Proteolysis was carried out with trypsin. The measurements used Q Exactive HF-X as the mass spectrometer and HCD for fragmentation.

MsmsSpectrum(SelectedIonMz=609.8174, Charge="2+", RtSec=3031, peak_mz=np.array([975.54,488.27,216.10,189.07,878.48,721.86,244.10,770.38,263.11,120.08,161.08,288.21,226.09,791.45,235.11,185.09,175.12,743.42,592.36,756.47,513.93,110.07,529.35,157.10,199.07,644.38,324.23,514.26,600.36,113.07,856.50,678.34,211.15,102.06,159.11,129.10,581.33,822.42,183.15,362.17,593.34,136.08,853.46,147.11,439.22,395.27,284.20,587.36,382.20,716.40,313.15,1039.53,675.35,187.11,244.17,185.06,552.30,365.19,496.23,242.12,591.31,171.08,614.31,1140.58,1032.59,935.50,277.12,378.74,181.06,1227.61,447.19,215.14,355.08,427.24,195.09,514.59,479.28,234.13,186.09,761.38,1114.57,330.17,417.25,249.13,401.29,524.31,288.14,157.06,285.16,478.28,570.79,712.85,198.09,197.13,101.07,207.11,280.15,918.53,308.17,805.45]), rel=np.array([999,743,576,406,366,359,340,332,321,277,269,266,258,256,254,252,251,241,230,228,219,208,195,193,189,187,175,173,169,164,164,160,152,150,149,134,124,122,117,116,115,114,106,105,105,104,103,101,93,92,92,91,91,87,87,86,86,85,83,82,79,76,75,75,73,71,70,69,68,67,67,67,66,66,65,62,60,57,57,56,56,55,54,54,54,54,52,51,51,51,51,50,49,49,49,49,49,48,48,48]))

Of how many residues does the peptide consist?
A total of 10 residues.

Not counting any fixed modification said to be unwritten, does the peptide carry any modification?
The answer is no.

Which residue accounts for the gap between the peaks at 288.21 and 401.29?
For a gap of 113.08, the match is leucine or isoleucine (L/I), with residue mass 113.08.

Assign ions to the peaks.
imm Q	101.07
imm E	102.06
imm F	120.08
y1	175.12
a2	216.10
b2-H2O	226.09
b2	244.10
y2	288.21
a3	313.15
y3	401.29
PSFD internal	447.19
y8++	488.27
y4	529.35
y5	644.38
y6	791.45
y7	878.48
y8	975.54

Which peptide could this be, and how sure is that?
NEPSFDQLIR
Assignment confidence: 0.99
Likely co-fragmented peptide: GMVPSGASTGEHEAVELR, 3+, precursor 609.64. Ions: b2 189.07, y3 417.25, y5 587.36, y6 716.40, y7 853.46, y9 1039.53, y10 1140.58, y11 1227.61